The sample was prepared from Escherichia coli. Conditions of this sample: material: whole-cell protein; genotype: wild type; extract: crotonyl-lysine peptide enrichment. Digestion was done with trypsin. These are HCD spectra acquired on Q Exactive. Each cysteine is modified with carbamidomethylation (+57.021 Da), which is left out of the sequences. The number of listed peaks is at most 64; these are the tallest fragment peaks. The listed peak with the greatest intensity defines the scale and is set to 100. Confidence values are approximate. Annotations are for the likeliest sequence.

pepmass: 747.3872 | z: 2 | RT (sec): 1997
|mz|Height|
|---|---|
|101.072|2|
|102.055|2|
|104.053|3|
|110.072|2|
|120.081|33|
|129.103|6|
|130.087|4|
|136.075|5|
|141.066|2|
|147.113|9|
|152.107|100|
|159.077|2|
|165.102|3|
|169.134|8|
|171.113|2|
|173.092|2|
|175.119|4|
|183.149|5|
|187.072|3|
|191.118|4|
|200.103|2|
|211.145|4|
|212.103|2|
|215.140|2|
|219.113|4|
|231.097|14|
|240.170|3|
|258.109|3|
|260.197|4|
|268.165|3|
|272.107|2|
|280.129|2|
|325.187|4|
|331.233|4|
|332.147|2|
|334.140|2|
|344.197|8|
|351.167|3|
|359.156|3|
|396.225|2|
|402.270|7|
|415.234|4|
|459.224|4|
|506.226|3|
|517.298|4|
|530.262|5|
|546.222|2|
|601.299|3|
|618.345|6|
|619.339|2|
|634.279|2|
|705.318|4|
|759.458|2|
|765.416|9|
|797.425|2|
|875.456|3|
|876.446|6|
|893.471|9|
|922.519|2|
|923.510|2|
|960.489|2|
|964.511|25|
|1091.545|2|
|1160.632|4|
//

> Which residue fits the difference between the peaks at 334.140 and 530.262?
The distance between the peaks is 196.122, which fits the residue mass of lysine (K) with crotonylation, 196.121.

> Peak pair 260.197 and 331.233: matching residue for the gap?
Observed 71.036, residue mass 71.037, matched to alanine (A).

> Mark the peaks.
147.113 = y1, 260.197 = y2, 331.233 = y3, 402.270 = y4, 517.298 = y5, 618.345 = y6, 765.416 = y7, 893.471 = y8, 964.511 = y9, 1160.632 = y10, 187.072 = b2, 334.140 = b3, 530.262 = b4, 601.299 = b5, 129.103 = y1-H2O, 130.087 = y1-NH3, 875.456 = y8-H2O, 876.446 = y8-NH3, 159.077 = a2, 258.109 = int. DAA, 359.156 = int. TDAA, 396.225 = int. K[+68.0262]AQ, 415.234 = int. FK[+68.0262]A, 459.224 = int. DFK[+68.0262], 101.072 = immonium Q, 120.081 = immonium F

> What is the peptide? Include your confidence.
ADFK[+68.0262]AQFTDAAIK [0.90]

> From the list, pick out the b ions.
b2, b3, b4 and b5.

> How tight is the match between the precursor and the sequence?
+2.4 ppm, based on a calculated m/z of 747.3854.

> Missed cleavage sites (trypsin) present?
No missed cleavages.

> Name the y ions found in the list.
y1, y2, y3, y4, y5, y6, y7, y8, y9 and y10.